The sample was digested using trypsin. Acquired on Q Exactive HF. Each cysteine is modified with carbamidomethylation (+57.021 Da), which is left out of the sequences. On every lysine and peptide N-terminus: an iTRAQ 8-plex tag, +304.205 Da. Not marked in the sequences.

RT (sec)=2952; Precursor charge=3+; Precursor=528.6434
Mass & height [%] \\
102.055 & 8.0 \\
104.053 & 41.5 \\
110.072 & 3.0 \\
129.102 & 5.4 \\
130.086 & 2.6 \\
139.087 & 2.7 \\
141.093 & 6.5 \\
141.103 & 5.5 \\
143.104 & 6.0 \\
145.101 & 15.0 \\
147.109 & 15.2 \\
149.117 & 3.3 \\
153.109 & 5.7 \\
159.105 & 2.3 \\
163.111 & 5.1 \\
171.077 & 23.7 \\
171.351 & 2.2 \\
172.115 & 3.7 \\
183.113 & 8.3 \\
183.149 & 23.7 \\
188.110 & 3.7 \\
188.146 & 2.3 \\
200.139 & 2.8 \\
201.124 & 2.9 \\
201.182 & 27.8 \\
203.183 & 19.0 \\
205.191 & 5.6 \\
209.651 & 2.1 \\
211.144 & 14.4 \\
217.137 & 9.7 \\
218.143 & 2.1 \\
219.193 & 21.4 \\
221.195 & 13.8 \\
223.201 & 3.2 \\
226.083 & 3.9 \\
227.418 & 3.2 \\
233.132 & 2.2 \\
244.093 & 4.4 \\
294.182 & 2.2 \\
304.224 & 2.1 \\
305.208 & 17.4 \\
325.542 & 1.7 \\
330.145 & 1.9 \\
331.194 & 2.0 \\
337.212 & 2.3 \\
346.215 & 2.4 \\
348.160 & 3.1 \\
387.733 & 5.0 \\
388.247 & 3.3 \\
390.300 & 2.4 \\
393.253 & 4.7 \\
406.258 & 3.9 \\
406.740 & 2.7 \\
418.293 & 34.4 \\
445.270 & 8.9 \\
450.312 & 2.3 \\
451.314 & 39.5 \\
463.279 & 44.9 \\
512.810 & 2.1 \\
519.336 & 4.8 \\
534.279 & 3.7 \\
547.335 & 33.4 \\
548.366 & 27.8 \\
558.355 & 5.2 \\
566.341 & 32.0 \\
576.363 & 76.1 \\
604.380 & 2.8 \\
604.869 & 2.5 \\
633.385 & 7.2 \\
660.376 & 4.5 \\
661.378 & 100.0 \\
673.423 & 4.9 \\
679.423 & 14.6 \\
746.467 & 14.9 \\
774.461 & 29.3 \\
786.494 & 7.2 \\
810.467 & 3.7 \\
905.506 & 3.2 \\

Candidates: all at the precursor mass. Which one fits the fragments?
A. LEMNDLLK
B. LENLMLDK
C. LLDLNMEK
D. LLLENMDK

B
The b and y ion matches total 3 for A, 9 for B, 2 for C and 3 for D.

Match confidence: high
Ions assigned:
ion	m/z
y1	451.314
y2	566.341
y3	679.423
y4	810.467
b1	418.293
b2	547.335
b3	661.378
b4	774.461
b5	905.506
a1	390.300
a2	519.336
a3	633.385
a4	746.467
imm(E)	102.055
imm(M)	104.053
whole tag	305.208